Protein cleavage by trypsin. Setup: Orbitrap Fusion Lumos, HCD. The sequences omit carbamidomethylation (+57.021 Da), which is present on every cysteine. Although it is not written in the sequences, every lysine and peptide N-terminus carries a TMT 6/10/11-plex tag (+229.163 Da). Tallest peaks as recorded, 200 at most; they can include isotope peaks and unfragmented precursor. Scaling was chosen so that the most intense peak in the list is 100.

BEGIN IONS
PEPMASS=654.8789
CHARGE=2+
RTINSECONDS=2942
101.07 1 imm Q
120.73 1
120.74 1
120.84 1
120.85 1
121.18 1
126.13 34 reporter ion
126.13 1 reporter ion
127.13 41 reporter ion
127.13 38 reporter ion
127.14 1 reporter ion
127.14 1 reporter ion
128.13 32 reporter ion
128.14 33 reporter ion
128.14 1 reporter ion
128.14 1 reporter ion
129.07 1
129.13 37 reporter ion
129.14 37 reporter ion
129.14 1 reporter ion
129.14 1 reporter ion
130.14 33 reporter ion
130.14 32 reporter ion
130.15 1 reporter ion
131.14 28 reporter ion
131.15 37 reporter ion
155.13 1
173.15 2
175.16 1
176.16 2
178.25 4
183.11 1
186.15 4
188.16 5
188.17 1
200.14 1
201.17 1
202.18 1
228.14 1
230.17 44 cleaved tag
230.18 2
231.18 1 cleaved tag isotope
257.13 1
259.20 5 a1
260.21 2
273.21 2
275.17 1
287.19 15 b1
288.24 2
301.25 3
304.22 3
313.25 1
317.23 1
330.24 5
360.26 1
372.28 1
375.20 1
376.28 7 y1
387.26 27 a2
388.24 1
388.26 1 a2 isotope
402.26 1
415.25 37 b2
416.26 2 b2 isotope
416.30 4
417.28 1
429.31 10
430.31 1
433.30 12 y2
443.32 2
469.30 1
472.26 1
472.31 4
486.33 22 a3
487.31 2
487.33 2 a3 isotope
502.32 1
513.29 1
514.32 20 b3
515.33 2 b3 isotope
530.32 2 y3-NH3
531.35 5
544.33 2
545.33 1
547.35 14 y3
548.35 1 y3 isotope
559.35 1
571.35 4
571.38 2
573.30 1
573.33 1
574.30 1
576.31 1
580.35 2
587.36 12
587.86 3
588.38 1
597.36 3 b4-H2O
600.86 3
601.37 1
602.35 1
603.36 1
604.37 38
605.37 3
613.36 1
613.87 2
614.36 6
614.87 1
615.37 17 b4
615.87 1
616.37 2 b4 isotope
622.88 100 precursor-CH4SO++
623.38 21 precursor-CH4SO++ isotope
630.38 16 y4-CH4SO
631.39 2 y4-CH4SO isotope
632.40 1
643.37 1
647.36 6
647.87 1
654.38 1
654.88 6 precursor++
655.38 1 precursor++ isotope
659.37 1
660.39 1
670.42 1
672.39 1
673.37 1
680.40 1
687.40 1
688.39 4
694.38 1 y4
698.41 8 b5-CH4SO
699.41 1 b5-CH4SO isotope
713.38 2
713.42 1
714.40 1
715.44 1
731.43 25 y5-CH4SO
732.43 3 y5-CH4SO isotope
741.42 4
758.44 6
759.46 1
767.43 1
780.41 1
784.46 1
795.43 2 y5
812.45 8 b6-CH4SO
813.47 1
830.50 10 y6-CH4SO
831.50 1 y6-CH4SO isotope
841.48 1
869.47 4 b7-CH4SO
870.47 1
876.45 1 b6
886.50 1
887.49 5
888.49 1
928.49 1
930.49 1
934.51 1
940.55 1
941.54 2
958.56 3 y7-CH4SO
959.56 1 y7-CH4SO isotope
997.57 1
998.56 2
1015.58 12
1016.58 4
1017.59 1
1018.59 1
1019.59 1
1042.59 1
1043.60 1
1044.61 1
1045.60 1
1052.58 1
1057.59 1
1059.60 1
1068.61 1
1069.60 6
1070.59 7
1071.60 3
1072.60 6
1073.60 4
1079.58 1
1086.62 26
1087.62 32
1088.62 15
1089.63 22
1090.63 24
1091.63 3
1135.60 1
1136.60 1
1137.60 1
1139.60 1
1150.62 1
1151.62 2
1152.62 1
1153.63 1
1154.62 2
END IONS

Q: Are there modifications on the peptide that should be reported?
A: Yes, this peptide has oxidation on M5.

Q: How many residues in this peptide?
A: Residue count: 8.

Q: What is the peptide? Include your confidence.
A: GQVTM(+15.99)NGK (99%)